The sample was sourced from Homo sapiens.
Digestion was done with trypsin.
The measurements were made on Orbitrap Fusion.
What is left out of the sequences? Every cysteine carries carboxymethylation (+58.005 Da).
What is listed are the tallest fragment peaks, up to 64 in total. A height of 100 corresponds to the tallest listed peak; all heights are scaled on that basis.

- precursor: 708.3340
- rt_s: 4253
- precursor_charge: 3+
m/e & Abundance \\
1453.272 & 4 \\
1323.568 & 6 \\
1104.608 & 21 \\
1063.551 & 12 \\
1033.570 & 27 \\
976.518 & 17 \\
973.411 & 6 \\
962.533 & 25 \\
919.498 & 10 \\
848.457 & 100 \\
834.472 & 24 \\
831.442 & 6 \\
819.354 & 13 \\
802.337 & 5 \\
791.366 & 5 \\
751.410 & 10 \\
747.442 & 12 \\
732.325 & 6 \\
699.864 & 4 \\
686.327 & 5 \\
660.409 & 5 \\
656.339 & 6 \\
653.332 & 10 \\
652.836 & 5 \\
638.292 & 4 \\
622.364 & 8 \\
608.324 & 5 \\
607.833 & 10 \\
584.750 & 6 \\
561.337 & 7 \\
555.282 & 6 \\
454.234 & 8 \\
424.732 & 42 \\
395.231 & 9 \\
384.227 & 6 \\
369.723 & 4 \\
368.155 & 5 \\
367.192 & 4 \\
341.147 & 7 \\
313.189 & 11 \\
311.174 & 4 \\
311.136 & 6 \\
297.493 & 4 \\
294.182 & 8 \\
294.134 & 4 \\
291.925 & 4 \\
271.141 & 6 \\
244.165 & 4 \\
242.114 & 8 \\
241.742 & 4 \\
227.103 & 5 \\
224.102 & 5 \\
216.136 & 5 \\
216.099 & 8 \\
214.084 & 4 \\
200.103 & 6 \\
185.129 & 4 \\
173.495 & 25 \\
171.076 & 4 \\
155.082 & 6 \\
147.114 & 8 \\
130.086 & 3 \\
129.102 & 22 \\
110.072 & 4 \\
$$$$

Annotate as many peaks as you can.
129.102: y1-H2O | 130.086: y1-NH3 | 147.114: y1 | 155.082: int PG | 216.099: int SQ | 216.136: b2 | 224.102: int SPG-H2O | 227.103: int PE | 242.114: int SPG | 294.182: y2 | 341.147: int PEN | 395.231: y3 | 424.732: y7++ | 454.234: int PENL | 555.282: int PENLT | 622.364: y5 | 652.836: y13++ | 732.325: b7 | 751.410: y6 | 802.337: b8-NH3 | 819.354: b8 | 831.442: y7-NH3 | 848.457: y7 | 919.498: y8 | 976.518: y9 | 1063.551: y10

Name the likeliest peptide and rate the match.
SKSQDADSPGSSGAPENLTFK, 0.99